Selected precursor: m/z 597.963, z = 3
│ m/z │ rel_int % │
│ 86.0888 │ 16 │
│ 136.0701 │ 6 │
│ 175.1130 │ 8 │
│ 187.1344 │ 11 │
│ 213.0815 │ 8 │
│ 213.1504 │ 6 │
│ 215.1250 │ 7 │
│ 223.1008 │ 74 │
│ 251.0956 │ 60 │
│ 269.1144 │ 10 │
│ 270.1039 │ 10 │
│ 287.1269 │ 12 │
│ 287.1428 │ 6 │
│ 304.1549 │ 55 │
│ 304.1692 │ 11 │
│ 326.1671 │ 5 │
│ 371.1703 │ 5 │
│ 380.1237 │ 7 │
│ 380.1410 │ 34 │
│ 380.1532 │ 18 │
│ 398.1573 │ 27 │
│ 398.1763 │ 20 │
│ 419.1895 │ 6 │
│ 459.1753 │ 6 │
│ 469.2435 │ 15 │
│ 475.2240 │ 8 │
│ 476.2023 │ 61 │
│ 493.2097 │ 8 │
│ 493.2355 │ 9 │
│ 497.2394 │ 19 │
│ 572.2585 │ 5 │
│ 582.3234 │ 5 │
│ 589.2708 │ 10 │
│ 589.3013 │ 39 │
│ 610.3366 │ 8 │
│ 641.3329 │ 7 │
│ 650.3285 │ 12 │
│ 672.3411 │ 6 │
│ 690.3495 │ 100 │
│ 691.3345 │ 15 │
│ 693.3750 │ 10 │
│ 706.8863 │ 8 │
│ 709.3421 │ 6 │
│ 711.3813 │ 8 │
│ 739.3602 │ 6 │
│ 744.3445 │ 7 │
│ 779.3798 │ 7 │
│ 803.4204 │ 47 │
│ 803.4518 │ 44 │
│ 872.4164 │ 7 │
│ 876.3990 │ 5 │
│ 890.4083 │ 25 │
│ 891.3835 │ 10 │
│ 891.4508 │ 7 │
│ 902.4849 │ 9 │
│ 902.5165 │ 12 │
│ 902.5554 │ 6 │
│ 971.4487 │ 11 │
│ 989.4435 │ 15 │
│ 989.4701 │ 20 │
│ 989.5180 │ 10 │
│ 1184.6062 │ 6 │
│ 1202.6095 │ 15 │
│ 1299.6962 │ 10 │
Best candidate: SESLVVC(cam)DVAEDLVEK
Confidence in the match: 0.60
Matched peaks:
y(10)^2 589.27
y(14)-18^2 779.38
y(7) 803.42
b(8) 890.41
y(8) 902.48
b(9)-18 971.45
b(9) 989.47

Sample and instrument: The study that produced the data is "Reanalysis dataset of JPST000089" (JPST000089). The sample originates from Homo sapiens. Recorded for this sample: strain: TIG-120; material: dermal fibroblast cells. Digestion: trypsin. Data acquired on TripleTOF 5600.